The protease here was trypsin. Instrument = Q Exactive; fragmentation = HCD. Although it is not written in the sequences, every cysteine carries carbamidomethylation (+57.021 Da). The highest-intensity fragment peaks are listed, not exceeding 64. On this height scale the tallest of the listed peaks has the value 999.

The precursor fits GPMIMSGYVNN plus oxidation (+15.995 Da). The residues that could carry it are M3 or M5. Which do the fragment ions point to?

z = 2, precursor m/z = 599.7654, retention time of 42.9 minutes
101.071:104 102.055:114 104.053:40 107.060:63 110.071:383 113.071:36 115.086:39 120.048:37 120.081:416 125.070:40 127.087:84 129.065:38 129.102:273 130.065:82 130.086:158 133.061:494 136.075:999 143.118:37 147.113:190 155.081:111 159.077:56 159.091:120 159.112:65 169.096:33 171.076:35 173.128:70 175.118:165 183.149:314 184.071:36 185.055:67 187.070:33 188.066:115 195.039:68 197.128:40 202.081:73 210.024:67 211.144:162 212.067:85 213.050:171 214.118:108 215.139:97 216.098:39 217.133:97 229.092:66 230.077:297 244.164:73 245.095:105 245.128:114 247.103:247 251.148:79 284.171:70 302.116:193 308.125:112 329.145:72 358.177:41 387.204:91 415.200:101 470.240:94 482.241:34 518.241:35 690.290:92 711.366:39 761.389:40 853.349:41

The modification lies on M3, hence GPM[Oxidation]IMSGYVNN. A modification at M3 accounts for b3+ at 302.116 and b4+ at 415.200, whereas one at M5 does not.

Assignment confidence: 95%
Ions assigned:
* 104.053 = imm. M
* 127.087 = a2+
* 133.061 = y1+
* 136.075 = imm. Y
* 155.081 = b2+
* 229.092 = y2-H2O+
* 230.077 = y2-NH3+
* 247.103 = y2+
* 302.116 = b3+
* 308.125 = SGY internal
* 329.145 = y3-NH3+
* 358.177 = PM[Oxidation]I internal
* 387.204 = a4+
* 415.200 = b4+
* 482.241 = b5-CH4SO+
* 690.290 = b7+
* 853.349 = b8+